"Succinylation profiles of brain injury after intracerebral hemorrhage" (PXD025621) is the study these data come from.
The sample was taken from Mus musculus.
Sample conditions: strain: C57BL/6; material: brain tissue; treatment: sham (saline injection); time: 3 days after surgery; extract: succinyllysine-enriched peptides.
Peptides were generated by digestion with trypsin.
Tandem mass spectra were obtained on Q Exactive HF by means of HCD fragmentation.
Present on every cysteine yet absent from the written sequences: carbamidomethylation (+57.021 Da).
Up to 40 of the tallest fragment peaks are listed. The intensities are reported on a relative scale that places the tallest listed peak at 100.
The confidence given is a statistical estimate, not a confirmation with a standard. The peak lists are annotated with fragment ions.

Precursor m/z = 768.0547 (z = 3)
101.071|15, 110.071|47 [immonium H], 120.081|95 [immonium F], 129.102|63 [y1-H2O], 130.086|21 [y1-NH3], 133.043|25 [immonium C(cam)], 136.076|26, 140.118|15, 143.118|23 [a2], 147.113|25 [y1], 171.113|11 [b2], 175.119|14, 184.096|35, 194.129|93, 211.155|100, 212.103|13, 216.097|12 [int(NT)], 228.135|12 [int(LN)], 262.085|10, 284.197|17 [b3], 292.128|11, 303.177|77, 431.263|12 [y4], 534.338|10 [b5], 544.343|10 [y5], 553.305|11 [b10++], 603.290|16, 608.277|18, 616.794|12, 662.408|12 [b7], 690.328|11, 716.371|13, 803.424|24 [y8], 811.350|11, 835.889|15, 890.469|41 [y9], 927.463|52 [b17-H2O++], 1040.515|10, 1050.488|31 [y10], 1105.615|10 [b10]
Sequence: GLIIHGAK(+100.02)NTFCSGSDLNAVK
Posterior probability: 99%
PTMs: succinylation on K8; Calculated mass: 2301.1423 Da; Mass error: -0.0 ppm; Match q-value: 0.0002; From protein: Ethylmalonyl-CoA decarboxylase (Echdc1, Q9D9V3); Neutral mass: 2301.142 Da; Order not fixed by the main ion series: G1-L2, I4-H5, G6-A7, K8-T10, G14-D16, N18-V20